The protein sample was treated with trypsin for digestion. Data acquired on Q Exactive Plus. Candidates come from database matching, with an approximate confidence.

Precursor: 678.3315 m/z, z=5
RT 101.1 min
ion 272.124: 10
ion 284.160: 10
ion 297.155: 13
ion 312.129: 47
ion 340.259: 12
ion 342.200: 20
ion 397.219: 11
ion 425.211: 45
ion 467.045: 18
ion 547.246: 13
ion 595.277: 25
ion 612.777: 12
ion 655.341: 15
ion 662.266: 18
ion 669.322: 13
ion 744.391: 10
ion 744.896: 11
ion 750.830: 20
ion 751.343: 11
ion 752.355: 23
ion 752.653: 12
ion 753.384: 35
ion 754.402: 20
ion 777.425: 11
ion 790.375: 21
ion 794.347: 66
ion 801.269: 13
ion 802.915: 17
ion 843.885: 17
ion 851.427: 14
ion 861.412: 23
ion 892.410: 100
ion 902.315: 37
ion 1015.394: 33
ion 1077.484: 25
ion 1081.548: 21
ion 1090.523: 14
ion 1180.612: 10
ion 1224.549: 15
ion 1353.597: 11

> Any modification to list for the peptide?
No modifications to list.

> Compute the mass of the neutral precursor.
Multiplying (m/z − 1.00728) by 5 gives a neutral mass of 3386.621 Da.

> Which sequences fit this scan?
SSHLPTEVTEKPQAVPVSFEFSEAKDENER
Probability correct: 99%
Other possibilities: none found

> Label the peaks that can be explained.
[(284.16, "int. PVS"), (297.16, "int. PQA"), (312.13, "b(3)"), (397.22, "a(4)"), (425.21, "b(4)"), (547.25, "y(4)"), (595.28, "y(15)+++"), (612.78, "y(10)++"), (662.27, "y(5)"), (744.39, "b(14)-H2O++"), (744.90, "b(14)-H2O++ 13C"), (750.83, "y(12)++"), (752.36, "b(7)"), (753.38, "b(14)++"), (790.38, "y(6)"), (794.35, "y(13)++"), (802.92, "b(15)++"), (843.89, "y(14)++"), (851.43, "b(8)"), (861.41, "y(7)"), (892.41, "y(15)++"), (1077.48, "y(9)"), (1224.55, "y(10)"), (1353.60, "y(11)")]

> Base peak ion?
The signal at m/z 892.410 is annotated y(15)++: the last 15 residues (PVSFEFSEAKDENER), charge 2+.

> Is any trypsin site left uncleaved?
The count is 1, after K25.